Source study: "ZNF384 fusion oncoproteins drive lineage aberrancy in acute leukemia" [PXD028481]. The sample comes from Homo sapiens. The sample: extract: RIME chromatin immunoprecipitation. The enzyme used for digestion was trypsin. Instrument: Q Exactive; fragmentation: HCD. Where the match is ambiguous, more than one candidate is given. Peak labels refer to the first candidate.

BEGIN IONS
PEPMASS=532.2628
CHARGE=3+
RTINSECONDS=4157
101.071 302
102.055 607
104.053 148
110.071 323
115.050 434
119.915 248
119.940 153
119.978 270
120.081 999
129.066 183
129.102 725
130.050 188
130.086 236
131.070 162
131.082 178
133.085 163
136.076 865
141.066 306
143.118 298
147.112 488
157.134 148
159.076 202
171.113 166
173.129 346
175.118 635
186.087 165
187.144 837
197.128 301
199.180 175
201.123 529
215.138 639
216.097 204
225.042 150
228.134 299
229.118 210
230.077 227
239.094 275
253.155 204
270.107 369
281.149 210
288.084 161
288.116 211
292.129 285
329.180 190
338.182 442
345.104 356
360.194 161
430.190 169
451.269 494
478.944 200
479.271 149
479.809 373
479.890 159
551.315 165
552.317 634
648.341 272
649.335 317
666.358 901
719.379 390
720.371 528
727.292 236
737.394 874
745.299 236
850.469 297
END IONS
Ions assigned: 175.12 y1 +R, 338.18 y2 +Y, 451.27 y3 +L, 552.32 y4 +T, 666.36 y5 +N, 737.39 y6 +A, 850.47 y7 +I, 115.05 b2 +GG, 230.08 b3 +D, 345.10 b4 +D, 745.30 b8, 648.34 y5-H2O, 649.34 y5-NH3, 719.38 y6-H2O, 720.37 y6-NH3, 360.19 y6-H2O++, 727.29 b8-H2O, 270.11 int GTE-H2O, 288.08 int GDD, 288.12 int GTE, 329.18 int NTL, 102.06 imm. E, 136.08 imm. Y
Assignment: GGDDLGTEIANTLYR (99%)
Elemental formula: C67H107N19O26
Mass error: +1.9 ppm
Matched intensity: 45%
Cleavages seen: 10 of 14
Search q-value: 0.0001
Source protein: Exosome complex component RRP42 (EXOSC7, Q15024)
Residues whose order the peaks leave open: L5-E8